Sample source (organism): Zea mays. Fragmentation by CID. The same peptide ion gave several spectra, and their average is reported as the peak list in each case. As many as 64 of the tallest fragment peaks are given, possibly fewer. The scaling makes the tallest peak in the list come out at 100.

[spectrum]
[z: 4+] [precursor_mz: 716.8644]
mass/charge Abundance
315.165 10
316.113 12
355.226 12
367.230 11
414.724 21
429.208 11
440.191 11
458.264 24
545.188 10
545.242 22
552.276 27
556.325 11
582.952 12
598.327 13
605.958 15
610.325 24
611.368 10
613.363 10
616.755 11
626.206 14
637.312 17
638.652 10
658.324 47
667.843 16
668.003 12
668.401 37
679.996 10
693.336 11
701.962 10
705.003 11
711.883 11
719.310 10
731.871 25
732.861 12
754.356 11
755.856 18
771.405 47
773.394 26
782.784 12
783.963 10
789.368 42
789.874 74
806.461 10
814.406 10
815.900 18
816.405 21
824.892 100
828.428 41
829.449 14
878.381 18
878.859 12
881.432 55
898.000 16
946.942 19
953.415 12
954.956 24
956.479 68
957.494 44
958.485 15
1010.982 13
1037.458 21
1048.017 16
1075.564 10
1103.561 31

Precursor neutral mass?
With 1.00728 as the proton mass, (m/z − 1.00728) × 4 = 2863.428 Da.

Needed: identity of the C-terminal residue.
Arginine (R)

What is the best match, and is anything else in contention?
RC(+57.02)EVILGQFLADENDLGEHPLPSVR
Confidence in the match: 0.99

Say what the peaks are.
* 458.264 = y4
* 668.401 = y6
* 610.325 = y11++
* 731.871 = y13++
* 789.368 = y14++
* 824.892 = y15++
* 881.432 = y16++
* 954.956 = y17++
* 545.242 = b4
* 658.324 = b5
* 771.405 = b6
* 828.428 = b7
* 414.724 = b7++
* 956.479 = b8
* 1103.561 = b9
* 552.276 = b9++
* 815.900 = y15-H2O++
* 693.336 = b12-NH3++
* 814.406 = b14-H2O++
* 1075.564 = a9
* 316.113 = ADE internal
* 789.874 = y14++ M+1
* 816.405 = y15-H2O++ M+1
* 957.494 = b8 M+1
* 958.485 = b8 M+2

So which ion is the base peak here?
The ion y15++ accounts for m/z 824.892: the last 15 residues (ADENDLGEHPLPSVR), charge 2+.

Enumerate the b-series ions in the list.
b4, b5, b6, b7, b8 and b9.

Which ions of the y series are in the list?
y4, y6, y11, y13, y14, y15, y16 and y17.

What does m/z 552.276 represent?
The peak at m/z 552.276 belongs to b9++, i.e. the first 9 residues (RCEVILGQF), charge 2+.